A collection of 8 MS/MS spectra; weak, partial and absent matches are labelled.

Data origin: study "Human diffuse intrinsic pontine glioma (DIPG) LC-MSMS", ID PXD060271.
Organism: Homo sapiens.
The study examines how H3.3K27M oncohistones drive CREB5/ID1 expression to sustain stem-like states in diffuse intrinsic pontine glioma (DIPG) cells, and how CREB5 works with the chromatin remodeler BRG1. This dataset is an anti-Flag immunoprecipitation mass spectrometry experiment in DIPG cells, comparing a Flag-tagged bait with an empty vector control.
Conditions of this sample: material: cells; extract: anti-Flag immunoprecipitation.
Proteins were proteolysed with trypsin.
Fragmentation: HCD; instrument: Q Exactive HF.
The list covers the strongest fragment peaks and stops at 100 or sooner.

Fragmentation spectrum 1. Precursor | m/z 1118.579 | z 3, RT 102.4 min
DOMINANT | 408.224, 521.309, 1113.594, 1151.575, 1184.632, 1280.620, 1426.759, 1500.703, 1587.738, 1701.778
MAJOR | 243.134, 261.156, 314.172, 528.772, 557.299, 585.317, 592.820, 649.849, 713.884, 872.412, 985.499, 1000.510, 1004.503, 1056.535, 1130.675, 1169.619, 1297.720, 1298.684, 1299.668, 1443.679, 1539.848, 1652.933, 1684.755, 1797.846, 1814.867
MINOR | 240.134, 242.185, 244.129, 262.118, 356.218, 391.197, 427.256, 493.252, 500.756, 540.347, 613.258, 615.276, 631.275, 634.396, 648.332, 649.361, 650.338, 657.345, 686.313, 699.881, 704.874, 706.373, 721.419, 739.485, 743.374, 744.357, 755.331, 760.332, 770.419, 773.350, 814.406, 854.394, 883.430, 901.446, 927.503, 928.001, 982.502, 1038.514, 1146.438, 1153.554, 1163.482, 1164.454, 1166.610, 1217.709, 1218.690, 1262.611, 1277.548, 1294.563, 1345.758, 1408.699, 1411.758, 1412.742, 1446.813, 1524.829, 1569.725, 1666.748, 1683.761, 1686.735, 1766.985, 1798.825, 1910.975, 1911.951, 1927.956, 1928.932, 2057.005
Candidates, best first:
#1 KPPTFGDASVIALELLNSGYEFD[-18.0106]EGSIIFNK (about even)
#2 KPPTFGDASVIALELLNSGYEFDE[-18.0106]GSIIFNK (less likely)
#3 KPPTFGDASVIALELLNSGYEFDEGS[-18.0106]IIFNK (less likely)
These differ only in where the modification sits.
Fragment annotation (first sequence):
261.156 y2
408.224 y3
521.309 y4
634.396 y5
721.419 y6
1004.503 y9
1151.575 y10
1280.620 y11
1443.679 y12
1500.703 y13
1587.738 y14
1701.778 y15
1814.867 y16
1927.956 y17
2057.005 y18
743.374 b7
814.406 b8
901.446 b9
1000.510 b10
500.756 b10^2+
1113.594 b11
557.299 b11^2+
1184.632 b12
592.820 b12^2+
1297.720 b13
649.361 b13^2+
1426.759 b14
713.884 b14^2+
1539.848 b15
770.419 b15^2+
1652.933 b16
1766.985 b17
927.503 b18^2+
244.129 y2-NH3
391.197 y3-NH3
1262.611 y11-H2O
1569.725 y14-H2O
1683.761 y15-H2O
1684.755 y15-NH3
1797.846 y16-NH3
883.430 b9-H2O
982.502 b10-H2O
1166.610 b12-H2O
704.874 b14-H2O^2+
1408.699 b27-NH3^2+
243.134 int LE
262.118 int FN
314.172 int ALE
356.218 int LEL
427.256 int IALE
615.276 int PPTFGD
928.001 b18^2+ isotope

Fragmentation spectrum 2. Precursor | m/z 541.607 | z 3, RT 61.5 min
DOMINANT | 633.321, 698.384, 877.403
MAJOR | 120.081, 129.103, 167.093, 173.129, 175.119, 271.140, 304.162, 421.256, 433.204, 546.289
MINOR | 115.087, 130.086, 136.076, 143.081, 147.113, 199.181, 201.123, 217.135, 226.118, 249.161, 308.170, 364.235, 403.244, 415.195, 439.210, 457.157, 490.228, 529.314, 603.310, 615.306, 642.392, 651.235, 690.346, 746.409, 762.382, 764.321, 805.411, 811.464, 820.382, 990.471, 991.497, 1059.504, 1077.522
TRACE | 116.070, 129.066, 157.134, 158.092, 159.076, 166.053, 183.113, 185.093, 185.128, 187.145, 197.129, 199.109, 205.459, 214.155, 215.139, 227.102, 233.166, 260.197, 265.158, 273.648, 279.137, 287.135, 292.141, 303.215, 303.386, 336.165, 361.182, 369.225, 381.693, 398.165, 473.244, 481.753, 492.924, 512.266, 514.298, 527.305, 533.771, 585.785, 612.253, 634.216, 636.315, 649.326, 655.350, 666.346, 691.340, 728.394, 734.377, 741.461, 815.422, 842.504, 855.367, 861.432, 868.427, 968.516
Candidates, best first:
#1 LIH[+57.0215]PDEDISLEER (about even)
#2 [+57.0215]-LIHPDEDISLEER (less likely)
These differ only in where the modification sits.
Fragment annotation (first sequence):
175.119 y1
304.162 y2
433.204 y3
546.289 y4
273.648 y4^2+
633.321 y5
746.409 y6
861.432 y7
421.256 b3
762.382 b6
381.693 b6^2+
877.403 b7
439.210 b7^2+
1077.522 b9
158.092 y1-NH3
287.135 y2-NH3
415.195 y3-H2O
615.306 y5-H2O
728.394 y6-H2O
403.244 b3-H2O
308.170 b5-H2O^2+
1059.504 b9-H2O
199.181 a2
173.129 int IS-CO
183.113 int IS-H2O
201.123 int IS
292.141 int H[+57.0215]P
457.157 int PDED

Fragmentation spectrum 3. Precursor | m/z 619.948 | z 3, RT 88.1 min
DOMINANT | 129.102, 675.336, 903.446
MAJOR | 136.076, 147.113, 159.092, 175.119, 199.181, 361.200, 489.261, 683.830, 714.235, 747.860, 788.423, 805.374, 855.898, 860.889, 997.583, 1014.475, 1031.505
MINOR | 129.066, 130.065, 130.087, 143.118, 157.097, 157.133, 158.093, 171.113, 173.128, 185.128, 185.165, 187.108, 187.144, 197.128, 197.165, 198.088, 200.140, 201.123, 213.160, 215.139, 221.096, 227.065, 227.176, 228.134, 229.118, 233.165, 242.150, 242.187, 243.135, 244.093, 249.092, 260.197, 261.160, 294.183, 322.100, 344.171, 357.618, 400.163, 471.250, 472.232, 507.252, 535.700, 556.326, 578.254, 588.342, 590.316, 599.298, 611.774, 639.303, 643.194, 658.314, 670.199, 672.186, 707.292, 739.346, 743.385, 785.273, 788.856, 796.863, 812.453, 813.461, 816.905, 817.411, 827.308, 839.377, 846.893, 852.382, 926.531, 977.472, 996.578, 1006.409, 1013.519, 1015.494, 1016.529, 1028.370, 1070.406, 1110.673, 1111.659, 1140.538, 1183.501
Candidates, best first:
#1 M[+15.9949]TDQEAIQDLWQWR with a sodium ion in place of a proton (+21.982 Da) (unlocalised) (highly likely)
Fragment annotation:
175.119 y1
361.200 y2
489.261 y3
675.336 y4
788.423 y5
903.446 y6
1031.505 y7
683.830 y10^2+
747.860 y11^2+
805.374 y12^2+
855.898 y13^2+
249.092 b2
643.194 b5
714.235 b6
1070.406 b9
1183.501 b10
158.093 y1-NH3
344.171 y2-NH3
471.250 y3-H2O
472.232 y3-NH3
658.314 y4-NH3
1014.475 y7-NH3
507.252 y7-H2O^2+
739.346 y11-NH3^2+
796.863 y12-NH3^2+
846.893 y13-H2O^2+
1006.409 b9-CH4SO
221.096 a2
157.133 int AI-CO
185.128 int AI
201.123 int DL-CO
229.118 int DL
242.150 int IQ
244.093 int DQ
159.092 W immonium

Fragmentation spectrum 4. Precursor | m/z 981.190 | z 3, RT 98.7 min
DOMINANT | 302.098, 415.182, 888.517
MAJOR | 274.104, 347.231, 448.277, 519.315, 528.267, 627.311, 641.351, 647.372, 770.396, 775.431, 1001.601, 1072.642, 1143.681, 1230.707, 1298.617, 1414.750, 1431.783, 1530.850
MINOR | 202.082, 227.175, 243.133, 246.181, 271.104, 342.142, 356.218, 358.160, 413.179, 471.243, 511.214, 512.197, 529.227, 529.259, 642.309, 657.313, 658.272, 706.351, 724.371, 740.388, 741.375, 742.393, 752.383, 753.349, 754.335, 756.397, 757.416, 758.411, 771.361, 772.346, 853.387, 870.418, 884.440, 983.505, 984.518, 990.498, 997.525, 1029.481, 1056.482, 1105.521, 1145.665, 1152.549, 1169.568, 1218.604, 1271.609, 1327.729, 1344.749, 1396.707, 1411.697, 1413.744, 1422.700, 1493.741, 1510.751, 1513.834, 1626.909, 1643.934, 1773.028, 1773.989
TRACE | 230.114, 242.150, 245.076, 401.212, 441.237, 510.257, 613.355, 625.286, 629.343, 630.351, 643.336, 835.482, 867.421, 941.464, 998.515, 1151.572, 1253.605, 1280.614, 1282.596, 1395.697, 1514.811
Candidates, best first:
#1 [+57.0215]-DELILEGNDIELVSNSAALIQQATTVK (about even)
#2 DE[+57.0215]LILEGNDIELVSNSAALIQQATTVK (less likely)
#3 D[+57.0215]ELILEGNDIELVSNSAALIQQATTVK (less likely)
These differ only in where the modification sits.
Fragment annotation (first sequence):
246.181 y2
347.231 y3
448.277 y4
519.315 y5
647.372 y6
775.431 y7
888.517 y8
1001.601 y9
1072.642 y10
1143.681 y11
1230.707 y12
1344.749 y13
1431.783 y14
1530.850 y15
1643.934 y16
302.098 b2
415.182 b3
528.267 b4
641.351 b5
770.396 b6
941.464 b8
1056.482 b9
1169.568 b10
1298.617 b11
1411.697 b12
630.351 y6-NH3
757.416 y7-H2O
758.411 y7-NH3
1327.729 y13-NH3
1414.750 y14-NH3
1513.834 y15-NH3
1626.909 y16-NH3
510.257 b4-H2O
752.383 b6-H2O
1152.549 b10-NH3
1280.614 b11-H2O
1493.741 b13-NH3
274.104 a2
613.355 a5
202.082 int SN
227.175 int LI
230.114 int SAA
242.150 int IQ
243.133 int EL
356.218 int ELI
358.160 int DIE
471.243 int DIEL

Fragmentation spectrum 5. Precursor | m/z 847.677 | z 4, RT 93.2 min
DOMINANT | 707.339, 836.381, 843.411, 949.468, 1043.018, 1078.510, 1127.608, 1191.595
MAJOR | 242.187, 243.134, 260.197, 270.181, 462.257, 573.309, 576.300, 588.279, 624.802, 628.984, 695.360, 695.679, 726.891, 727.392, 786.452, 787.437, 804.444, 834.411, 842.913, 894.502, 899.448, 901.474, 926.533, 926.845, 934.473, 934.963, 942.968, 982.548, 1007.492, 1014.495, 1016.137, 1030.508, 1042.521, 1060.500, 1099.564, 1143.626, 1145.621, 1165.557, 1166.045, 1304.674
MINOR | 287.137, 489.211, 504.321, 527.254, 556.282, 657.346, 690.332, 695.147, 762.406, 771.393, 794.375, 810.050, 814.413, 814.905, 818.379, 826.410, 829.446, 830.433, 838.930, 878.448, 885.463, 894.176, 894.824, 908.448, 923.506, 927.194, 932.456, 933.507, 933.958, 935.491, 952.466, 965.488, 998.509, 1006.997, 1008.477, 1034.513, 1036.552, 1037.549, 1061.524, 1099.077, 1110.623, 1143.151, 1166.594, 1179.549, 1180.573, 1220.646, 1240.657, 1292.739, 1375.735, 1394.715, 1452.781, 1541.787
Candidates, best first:
#1 [+57.0215]-IVKPNGEKPDEFESGISQALLELEMNSDLK (less likely)
#2 IVKPNGE[+57.0215]KPDEFESGISQALLELEMNSDLK (less likely)
#3 IVKPNGEKPDE[+57.0215]FESGISQALLELEMNSDLK (less likely)
#4 IVKPNGEKPDEFE[+57.0215]SGISQALLELEMNSDLK (less likely)
These differ only in where the modification sits.
Fragment annotation (first sequence):
260.197 y2
462.257 y4
576.300 y5
707.339 y6
836.381 y7
949.468 y8
1078.510 y9
1191.595 y10
1304.674 y11
270.181 b2
814.413 b14^2+
842.913 b15^2+
899.448 b16^2+
942.968 b17^2+
628.984 b17^3+
1006.997 b18^2+
1042.521 b19^2+
818.379 y7-H2O
1060.500 y9-H2O
1394.715 b12-NH3
834.411 b15-NH3^2+
933.958 b17-H2O^2+
242.187 a2
243.134 int LE
287.137 int SQA
843.411 b15^2+ isotope
1007.492 b18^2+ isotope
1043.018 b19^2+ isotope

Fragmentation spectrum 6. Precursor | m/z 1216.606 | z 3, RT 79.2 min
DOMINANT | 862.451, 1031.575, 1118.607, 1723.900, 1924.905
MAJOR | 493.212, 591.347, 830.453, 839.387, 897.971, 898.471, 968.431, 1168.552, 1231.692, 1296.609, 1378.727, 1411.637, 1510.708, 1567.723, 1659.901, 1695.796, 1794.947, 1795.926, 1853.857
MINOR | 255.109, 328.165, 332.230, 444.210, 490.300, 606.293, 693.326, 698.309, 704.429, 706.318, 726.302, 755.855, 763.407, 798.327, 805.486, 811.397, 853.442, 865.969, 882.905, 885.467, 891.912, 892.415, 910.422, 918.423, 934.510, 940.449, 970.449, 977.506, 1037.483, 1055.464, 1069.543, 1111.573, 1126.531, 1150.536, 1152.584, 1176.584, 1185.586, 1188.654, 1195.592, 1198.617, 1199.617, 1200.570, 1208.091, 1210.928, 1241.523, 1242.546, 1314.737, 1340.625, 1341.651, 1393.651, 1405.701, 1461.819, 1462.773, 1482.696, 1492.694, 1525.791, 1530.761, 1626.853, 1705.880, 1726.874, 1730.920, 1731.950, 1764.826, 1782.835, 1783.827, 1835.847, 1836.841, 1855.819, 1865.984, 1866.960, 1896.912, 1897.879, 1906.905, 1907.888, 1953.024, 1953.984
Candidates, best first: none found

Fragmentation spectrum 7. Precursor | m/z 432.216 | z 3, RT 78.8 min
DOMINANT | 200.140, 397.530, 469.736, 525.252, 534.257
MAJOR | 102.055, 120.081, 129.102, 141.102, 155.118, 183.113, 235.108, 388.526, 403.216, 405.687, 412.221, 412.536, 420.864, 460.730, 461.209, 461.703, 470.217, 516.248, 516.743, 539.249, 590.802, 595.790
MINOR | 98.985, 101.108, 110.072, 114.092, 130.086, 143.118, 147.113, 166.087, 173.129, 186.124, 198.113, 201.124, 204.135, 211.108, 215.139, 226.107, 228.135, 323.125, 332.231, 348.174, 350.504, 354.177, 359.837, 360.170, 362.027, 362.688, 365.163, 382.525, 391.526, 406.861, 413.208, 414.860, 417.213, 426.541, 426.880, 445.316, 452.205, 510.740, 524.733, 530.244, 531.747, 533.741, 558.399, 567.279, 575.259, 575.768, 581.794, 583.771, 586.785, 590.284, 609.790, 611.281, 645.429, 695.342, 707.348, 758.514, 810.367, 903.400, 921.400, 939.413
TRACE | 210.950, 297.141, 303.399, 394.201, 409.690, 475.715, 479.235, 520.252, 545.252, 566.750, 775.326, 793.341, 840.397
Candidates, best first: unknown

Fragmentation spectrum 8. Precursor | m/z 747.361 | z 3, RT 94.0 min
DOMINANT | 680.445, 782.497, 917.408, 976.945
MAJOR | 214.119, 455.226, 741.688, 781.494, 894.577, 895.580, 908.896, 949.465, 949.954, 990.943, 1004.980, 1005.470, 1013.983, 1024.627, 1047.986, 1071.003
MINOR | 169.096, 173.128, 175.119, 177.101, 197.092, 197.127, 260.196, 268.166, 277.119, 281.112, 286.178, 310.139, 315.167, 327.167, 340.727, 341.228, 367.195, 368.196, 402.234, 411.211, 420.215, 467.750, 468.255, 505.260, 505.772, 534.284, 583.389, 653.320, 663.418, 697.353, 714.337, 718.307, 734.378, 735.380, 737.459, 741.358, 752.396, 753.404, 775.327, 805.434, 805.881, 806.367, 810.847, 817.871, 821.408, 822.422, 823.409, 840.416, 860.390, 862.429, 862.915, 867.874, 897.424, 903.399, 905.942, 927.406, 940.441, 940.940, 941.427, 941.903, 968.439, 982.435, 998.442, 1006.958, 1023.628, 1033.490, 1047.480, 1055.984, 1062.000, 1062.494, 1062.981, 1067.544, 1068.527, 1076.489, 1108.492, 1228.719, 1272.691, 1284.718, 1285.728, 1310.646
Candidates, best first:
#1 VNESSLNWPQLENIGNFIK, carrying a calcium ion in place of two protons (+37.947 Da) at an undetermined site (less likely)
Fragment annotation:
260.196 y2
1310.646 y11
805.881 y13^2+
862.429 y14^2+
905.942 y15^2+
949.465 y16^2+
1013.983 y17^2+
1071.003 y18^2+
714.337 y18^3+
214.119 b2
897.424 y15-NH3^2+
940.441 y16-H2O^2+
940.940 y16-NH3^2+
1004.980 y17-H2O^2+
1005.470 y17-NH3^2+
1062.000 y18-H2O^2+
1062.494 y18-NH3^2+
197.092 b2-NH3
315.167 a3
741.358 parent-H2O^3+
741.688 parent-NH3^3+